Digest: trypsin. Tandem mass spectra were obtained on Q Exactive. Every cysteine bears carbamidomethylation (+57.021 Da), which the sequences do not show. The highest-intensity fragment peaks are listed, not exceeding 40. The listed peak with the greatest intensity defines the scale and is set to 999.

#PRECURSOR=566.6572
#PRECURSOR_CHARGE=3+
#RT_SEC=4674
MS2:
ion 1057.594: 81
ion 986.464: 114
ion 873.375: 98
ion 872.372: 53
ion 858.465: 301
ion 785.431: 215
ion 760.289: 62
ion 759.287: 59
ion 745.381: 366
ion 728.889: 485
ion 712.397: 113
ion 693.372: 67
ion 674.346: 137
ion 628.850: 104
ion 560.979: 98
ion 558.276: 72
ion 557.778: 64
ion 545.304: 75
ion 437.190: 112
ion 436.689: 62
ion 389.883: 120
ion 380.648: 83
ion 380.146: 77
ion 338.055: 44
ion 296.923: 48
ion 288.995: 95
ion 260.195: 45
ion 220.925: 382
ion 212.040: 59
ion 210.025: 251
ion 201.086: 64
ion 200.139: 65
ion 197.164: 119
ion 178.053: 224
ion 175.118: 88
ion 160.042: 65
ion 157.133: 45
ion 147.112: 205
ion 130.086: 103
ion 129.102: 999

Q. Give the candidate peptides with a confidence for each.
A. KIAEAQAKLAEEQLR - high

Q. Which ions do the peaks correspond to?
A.
y1+: 175.12
y4+: 545.30
parent-NH3+++: 560.98
y11++: 628.85
y5+: 674.35
y12++: 693.37
b7+: 712.40
y13++: 728.89
y6+: 745.38
y14++: 785.43
y7+: 858.47
y9+: 1057.59

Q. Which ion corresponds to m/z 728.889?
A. m/z 728.889 is y13++: the last 13 residues (AEAQAKLAEEQLR), charge 2+.

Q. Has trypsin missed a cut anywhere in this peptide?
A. Uncut after K1 and K8; total 2.

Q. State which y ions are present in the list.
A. y1, y4, y5, y6, y7, y9, y11, y12, y13 and y14.